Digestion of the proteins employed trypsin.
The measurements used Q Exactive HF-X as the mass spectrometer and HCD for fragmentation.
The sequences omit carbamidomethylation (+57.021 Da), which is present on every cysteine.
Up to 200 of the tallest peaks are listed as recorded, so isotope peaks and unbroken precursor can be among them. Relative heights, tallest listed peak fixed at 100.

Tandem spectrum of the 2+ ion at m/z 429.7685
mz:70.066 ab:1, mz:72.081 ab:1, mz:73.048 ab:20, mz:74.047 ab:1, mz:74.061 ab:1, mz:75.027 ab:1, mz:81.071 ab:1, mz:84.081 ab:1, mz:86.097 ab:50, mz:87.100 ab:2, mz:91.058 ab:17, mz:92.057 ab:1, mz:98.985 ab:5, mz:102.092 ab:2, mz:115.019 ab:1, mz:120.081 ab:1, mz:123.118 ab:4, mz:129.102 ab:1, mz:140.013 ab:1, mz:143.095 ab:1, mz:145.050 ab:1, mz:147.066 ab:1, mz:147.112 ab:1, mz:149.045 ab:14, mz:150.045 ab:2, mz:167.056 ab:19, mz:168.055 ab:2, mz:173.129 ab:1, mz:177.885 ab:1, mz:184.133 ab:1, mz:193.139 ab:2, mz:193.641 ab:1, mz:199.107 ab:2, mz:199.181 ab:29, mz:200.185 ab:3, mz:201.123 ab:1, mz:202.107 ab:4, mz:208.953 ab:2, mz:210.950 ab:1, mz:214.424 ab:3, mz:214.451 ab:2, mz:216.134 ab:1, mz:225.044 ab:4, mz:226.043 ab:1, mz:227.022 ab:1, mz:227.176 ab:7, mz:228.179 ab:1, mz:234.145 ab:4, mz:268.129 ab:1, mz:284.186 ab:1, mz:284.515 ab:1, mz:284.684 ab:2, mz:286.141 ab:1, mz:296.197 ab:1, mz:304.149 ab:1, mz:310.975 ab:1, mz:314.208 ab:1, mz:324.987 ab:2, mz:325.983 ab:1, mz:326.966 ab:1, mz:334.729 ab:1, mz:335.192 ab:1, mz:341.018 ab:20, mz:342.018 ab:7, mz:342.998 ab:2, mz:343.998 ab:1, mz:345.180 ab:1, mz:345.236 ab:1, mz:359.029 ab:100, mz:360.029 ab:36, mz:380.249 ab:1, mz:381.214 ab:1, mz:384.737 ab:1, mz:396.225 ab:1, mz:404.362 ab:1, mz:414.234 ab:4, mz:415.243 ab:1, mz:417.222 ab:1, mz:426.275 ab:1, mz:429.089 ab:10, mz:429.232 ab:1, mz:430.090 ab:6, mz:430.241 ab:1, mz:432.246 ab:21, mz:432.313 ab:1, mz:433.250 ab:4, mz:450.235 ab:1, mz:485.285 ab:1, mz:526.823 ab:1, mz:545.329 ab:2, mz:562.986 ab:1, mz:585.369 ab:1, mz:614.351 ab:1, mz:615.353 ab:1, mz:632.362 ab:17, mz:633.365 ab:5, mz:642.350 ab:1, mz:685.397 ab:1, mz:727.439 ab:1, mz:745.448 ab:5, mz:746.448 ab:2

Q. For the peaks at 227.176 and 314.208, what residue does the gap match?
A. The difference is 87.032, which corresponds to serine (S), residue mass 87.032.

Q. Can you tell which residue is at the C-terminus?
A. Lysine (K).

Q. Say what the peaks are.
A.
147.112  y1
234.145  y2
335.192  y3
432.246  y4
545.329  y5
632.362  y6
745.448  y7
227.176  b2
314.208  b3
129.102  y1-18
216.134  y2-18
414.234  y4-18
614.351  y6-18
727.439  y7-18
296.197  b3-18
199.181  a2
268.129  internal PTS-18
286.141  internal PTS
70.066  Imm-P
74.061  Imm-T
84.081  Imm-K-17
86.097  Imm-L/I
87.100  Imm-L/I isotope
200.185  a2 isotope
228.179  b2 isotope
433.250  y4 isotope
615.353  y6-18 isotope
633.365  y6 isotope
746.448  y7 isotope

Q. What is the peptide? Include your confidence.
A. LLSLPTSK
Est. probability: 0.99

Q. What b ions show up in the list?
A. b2 and b3.

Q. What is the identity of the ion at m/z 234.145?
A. For m/z 234.145, the assignment is y2: the last 2 residues (SK), charge 1+.

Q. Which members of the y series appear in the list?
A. y1, y2, y3, y4, y5, y6 and y7.